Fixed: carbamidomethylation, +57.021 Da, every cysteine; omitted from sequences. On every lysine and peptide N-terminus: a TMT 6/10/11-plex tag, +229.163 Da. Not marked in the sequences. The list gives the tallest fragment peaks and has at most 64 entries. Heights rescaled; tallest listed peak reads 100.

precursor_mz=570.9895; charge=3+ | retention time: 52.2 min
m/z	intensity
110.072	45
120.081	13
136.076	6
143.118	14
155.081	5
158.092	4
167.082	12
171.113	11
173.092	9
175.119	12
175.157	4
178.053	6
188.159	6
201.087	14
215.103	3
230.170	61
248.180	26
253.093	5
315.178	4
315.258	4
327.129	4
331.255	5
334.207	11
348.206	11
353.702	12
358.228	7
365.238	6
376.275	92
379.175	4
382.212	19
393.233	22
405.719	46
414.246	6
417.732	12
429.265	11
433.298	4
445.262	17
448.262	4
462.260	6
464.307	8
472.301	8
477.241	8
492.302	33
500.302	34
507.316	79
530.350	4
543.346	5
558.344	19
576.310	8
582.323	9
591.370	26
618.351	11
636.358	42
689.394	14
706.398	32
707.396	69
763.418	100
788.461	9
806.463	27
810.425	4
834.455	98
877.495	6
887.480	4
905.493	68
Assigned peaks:
  376.28 y1 +K
  507.32 y2 +M
  636.36 y3 +E
  707.40 y4 +A
  806.46 y5 +V
  877.50 y6 +A
  393.23 b1 +Y
  492.30 b2 +V
  591.37 b3 +V
  706.40 b4 +D
  763.42 b5 +G
  834.46 b6 +A
  905.49 b7 +A
  618.35 y3-18
  788.46 y5-18
  887.48 b7-18
  365.24 a1
  464.31 a2
  143.12 int AV-28
  171.11 int AV
  173.09 int AE-28
  201.09 int AE
  215.10 int VD
  136.08 Imm-Y
  230.17 intact tag
Best hit: YVVDGAAVAEMK
Certainty: 0.99
Next best: none
Chemical formula: C71[13C]8H129N15[15N]2O22S
Calculated monoisotopic mass: 1709.9428 Da
Backbone bonds with an ion: 11 of 11
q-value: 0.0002
Precursor neutral mass: 1709.947 Da
Residues whose order the peaks leave open: none

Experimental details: enzyme=trypsin.